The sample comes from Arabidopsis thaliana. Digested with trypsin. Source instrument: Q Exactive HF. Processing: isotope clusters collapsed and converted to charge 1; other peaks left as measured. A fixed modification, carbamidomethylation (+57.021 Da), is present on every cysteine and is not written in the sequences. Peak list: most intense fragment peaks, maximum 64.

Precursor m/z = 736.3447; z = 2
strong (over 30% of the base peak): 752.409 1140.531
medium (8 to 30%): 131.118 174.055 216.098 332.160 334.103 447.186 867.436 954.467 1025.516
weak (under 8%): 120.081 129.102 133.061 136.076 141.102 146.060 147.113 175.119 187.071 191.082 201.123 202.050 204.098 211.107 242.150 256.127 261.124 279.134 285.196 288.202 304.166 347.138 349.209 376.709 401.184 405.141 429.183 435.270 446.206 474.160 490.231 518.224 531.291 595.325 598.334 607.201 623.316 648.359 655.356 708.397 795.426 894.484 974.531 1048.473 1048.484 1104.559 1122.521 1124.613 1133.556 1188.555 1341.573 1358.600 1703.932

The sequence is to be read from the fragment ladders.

Taking the precursor at m/z 736.3447 with its charge of 2+, we get a neutral mass of 1470.675 Da.

y-ion ladder, read starting at the C-terminus, from H2O plus a proton (19.018):
y1 175.119: +156.101 = R
y2 288.202: +113.083 = L/I
y3 435.270: +147.068 = F
y4 598.334: +163.064 = Y
y5 655.356: +57.022 = G
y6 752.409: +97.053 = P
y7 867.436: +115.027 = D
y8 954.467: +87.031 = S
y? 1140.531: +186.064 = a gap consistent with W, or A + D, or E + G
y? 1358.600: +218.069 = a gap consistent with A + M(+15.99), or M + S
Gap from the last y ion to MH+: 113.08 = L/I

b series, read from the N-terminus, starting from a proton (1.007):
b? 332.160: +331.153 = a gap of unknown composition
b? 447.186: +115.026 = D
b? 518.224: +71.038 = A

That gives L{218.069}DASDPGYFLR; these steps do not settle the rest. Read L as L or I.

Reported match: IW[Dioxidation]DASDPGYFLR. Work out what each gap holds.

- W[Dioxidation]: calculated 218.069, observed 218.069
Total: 1470.678 Da calculated, 1470.675 Da from the precursor.

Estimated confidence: 0.90
Peaks accounted for: 175.12 (y1 +R), 288.20 (y2 +L), 435.27 (y3 +F), 598.33 (y4 +Y), 655.36 (y5 +G), 752.41 (y6 +P), 376.71 (y6^2), 867.44 (y7 +D), 954.47 (y8 +S), 1140.53 (y10 +DA), 1358.60 (y11 +W[Dioxidation]), 332.16 (b2 +IW[Dioxidation]), 447.19 (b3 +D), 518.22 (b4 +A), 1122.52 (y10-18), 1341.57 (y11-17), 304.17 (a2), 490.23 (a4), 187.07 (DA internal), 334.10 (W[Dioxidation]D internal), 405.14 (W[Dioxidation]DA internal), 120.08 (F immonium), 136.08 (Y immonium)